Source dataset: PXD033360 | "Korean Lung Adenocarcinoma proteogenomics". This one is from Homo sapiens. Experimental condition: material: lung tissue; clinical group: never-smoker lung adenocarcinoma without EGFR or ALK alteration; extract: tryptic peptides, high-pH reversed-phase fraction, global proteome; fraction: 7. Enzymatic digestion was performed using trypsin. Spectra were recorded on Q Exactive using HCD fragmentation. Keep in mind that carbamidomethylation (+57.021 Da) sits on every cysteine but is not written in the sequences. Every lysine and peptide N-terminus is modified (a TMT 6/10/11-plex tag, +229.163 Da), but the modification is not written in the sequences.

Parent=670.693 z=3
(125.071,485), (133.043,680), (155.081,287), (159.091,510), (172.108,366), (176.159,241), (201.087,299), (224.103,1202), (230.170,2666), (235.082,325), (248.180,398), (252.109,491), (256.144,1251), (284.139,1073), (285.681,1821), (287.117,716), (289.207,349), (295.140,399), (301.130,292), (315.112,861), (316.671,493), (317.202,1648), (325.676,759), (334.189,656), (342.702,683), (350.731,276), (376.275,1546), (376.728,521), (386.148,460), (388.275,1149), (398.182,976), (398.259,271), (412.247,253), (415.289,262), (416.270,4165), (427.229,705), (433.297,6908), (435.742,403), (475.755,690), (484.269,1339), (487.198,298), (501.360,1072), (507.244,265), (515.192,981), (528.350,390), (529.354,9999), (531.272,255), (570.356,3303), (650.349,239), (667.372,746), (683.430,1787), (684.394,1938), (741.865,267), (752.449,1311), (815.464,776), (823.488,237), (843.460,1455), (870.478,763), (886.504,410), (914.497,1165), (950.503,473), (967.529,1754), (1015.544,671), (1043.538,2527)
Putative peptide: SVLPGCAEPWNHGK
Certainty: high
Also possible: n/a
PTMs: only the fixed ones; Matched intensity: 87%; Bond coverage: 12 of 13; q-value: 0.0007; Protein match: Immunoglobulin heavy constant alpha 1 (IGHA1, P01876); Species: Homo sapiens; Observed mass: 2009.057 Da; Cleavage: one end was not made by the enzyme; Stretches of unproven order: P4-G5
Marked peaks:
  376.275 y1
  433.297 y2
  570.356 y3
  285.681 y3++
  684.394 y4
  342.702 y4++
  870.478 y5
  435.742 y5++
  967.529 y6
  484.269 y6++
  317.202 b1
  416.270 b2
  529.354 b3
  683.430 b5
  843.460 b6
  914.497 b7
  1043.538 b8
  415.289 y2-H2O
  667.372 y4-NH3
  334.189 y4-NH3++
  427.229 y5-NH3++
  950.503 y6-NH3
  475.755 y6-NH3++
  398.259 b2-H2O
  289.207 a1
  388.275 a2
  501.360 a3
  815.464 a6
  886.504 a7
  1015.544 a8
  155.081 internal-PG
  201.087 internal-AE
  252.109 internal-NH
  256.144 internal-PW-CO
  284.139 internal-PW
  301.130 internal-WN
  315.112 internal-PGC
  386.148 internal-PGCA
  398.182 internal-PWN
  515.192 internal-PGCAE
  133.043 C(cam) immonium
  159.091 W immonium
  230.170 cleaved tag